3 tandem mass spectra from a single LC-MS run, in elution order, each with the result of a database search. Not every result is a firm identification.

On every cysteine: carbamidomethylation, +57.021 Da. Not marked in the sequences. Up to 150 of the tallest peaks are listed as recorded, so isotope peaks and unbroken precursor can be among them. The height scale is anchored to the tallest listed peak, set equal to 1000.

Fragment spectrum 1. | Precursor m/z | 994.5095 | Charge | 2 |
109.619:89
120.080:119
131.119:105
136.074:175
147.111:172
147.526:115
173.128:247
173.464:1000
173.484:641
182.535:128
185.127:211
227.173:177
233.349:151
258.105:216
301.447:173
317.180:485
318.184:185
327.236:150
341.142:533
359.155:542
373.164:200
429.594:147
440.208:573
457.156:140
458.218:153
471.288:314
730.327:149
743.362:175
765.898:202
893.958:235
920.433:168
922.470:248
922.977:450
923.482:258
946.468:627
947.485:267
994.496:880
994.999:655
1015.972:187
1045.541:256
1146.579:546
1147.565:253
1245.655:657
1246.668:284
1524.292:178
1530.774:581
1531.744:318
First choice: [+43.0058]-DVTVGDIVTVGECRPLSK (low)
What each peak is: 147.111 [y(1)], 258.105 [b(2)], 341.142 [b(3)-H2O], 359.155 [b(3)], 440.208 [b(4)-H2O], 458.218 [b(4)], 743.362 [b(7)], 765.898 [y(14) 2+], 946.468 [y(8)], 994.496 [precursor 2+], 994.999 [precursor 2+ M+1], 1045.541 [y(9)], 1146.579 [y(10)], 1245.655 [y(11)], 1246.668 [y(11) M+1], 1530.774 [y(14)]

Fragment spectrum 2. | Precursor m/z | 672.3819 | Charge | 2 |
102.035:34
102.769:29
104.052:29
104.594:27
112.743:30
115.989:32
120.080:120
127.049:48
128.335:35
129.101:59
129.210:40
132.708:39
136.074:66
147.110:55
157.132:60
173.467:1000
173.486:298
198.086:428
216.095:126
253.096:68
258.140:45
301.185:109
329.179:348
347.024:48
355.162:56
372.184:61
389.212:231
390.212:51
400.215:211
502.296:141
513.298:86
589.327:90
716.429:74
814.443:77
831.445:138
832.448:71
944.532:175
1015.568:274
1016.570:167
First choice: [+43.0058]-TAIAIDTIINQK (high)
What each peak is: 129.101 [y(1)-H2O], 147.110 [y(1)], 198.086 [b(2)-H2O], 216.095 [b(2)], 258.140 [y(2)-NH3], 301.185 [a(3)], 329.179 [b(3)], 372.184 [y(3)-NH3], 389.212 [y(3)], 390.212 [y(3) M+1], 400.215 [b(4)], 502.296 [y(4)], 513.298 [b(5)], 716.429 [y(6)], 831.445 [y(7)], 832.448 [y(7) M+1], 944.532 [y(8)], 1015.568 [y(9)], 1016.570 [y(9) M+1]

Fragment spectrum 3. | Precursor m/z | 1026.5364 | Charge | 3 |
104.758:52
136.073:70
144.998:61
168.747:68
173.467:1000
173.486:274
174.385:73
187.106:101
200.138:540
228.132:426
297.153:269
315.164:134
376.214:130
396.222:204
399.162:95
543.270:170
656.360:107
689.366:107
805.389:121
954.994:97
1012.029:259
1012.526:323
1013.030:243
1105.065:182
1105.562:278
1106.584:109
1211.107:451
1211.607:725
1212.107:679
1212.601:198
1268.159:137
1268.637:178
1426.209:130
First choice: NISVELPDWPISDDTVLHLATAEALATGK at M+1 (high)
What each peak is: 187.106 [y(2)-NH3], 200.138 [a(2)], 228.132 [b(2)], 297.153 [b(3)-H2O], 315.164 [b(3)], 376.214 [y(4)], 396.222 [b(4)-H2O], 399.162 [internal PDW], 543.270 [b(5)], 656.360 [b(6)], 689.366 [y(7)], 954.994 [y(19)-NH3 2+], 1012.029 [y(20) 2+], 1012.526 [y(20) 2+ M+1], 1013.030 [y(20) 2+ M+2], 1105.065 [y(21) 2+], 1105.562 [y(21) 2+ M+1], 1211.107 [y(23) 2+], 1211.607 [y(23) 2+ M+1], 1212.107 [y(23) 2+ M+2], 1212.601 [y(23) 2+ M+3]

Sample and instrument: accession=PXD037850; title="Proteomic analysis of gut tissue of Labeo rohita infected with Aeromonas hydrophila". The sample analysed here came from Labeo rohita. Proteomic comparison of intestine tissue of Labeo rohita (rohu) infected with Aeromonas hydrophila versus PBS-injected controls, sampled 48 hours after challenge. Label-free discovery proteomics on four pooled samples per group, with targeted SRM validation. Sample conditions: material: intestine tissue; treatment: vehicle (PBS injection); time: 48 hours post infection. The digesting enzyme was trypsin. The mass spectrometer used was Orbitrap Fusion, with HCD as the fragmentation method.